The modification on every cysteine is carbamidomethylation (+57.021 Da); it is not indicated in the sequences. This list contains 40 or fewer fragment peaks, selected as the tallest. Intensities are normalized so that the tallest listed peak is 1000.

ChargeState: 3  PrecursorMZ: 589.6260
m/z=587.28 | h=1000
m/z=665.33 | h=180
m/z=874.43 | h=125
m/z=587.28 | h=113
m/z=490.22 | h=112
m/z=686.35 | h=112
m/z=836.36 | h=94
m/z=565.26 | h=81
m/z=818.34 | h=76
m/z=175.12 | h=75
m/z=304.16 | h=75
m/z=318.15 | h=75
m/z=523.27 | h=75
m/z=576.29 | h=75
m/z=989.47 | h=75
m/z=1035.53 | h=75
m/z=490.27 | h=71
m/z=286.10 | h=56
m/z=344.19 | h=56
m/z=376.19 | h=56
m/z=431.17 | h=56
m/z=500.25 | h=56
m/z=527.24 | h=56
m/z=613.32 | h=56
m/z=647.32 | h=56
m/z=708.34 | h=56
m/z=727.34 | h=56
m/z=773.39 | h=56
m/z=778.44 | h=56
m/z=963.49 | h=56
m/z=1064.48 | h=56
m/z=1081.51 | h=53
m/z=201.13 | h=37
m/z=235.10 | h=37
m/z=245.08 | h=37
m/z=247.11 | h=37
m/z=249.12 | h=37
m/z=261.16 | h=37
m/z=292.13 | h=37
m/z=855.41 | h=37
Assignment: VM[Oxidation]ASLFLDTSVPGEER
Match probability: 99%
Other contenders: none found
PTMs: oxidation on M2; Chemical formula: C76H123N19O27S; Measured neutral mass: 1765.856 Da
Fragment ions: 175.12 y1+ | 304.16 y2+ | 490.22 y4+ | 587.28 y5+ | 686.35 y6+ | 773.39 y7+ | 874.43 y8+ | 989.47 y9+ | 247.11 b2+ | 318.15 b3+ | 665.33 b6+ | 1081.51 b10+ | 500.25 b5-H2O+ | 647.32 b6-H2O+ | 261.16 internal-LF | 376.19 internal-FLD

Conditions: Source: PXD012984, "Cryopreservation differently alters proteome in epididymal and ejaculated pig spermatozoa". The sample is from Sus scrofa domesticus. Experimental condition: material: spermatozoa. Enzyme used for proteolysis: trypsin. These spectra were measured on TripleTOF 5600.